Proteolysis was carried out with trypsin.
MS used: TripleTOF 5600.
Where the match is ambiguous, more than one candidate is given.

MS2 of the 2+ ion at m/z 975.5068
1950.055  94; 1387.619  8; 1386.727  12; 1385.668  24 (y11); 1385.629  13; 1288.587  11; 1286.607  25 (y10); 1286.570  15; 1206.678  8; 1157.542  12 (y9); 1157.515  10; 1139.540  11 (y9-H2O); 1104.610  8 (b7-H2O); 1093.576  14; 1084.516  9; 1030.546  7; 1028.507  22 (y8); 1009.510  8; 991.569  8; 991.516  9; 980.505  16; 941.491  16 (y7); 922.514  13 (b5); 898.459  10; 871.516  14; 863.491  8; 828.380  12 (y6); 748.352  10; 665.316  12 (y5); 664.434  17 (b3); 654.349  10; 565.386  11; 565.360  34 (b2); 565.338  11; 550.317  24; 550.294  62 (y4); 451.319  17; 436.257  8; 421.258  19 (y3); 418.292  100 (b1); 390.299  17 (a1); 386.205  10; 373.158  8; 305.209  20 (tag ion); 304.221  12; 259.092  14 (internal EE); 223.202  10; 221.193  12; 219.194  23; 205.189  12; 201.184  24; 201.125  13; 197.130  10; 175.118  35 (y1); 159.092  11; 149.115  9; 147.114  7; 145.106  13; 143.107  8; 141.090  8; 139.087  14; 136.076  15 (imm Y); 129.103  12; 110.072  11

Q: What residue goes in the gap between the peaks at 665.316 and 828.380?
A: Gap 163.064: tyrosine (Y), residue mass 163.063.

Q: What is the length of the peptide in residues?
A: The peptide has 13 residues.

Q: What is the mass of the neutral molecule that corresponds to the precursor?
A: The m/z less the proton mass (1.00728), all multiplied by 2, is 1948.999 Da.

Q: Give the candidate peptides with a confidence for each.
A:
1. (itraq8)-LFVEESIYDEFVR, probability 99%

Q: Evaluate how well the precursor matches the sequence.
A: Compared with the calculated m/z (975.5117), the error amounts to -5.0 ppm.

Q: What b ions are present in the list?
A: b1, b2, b3 and b5.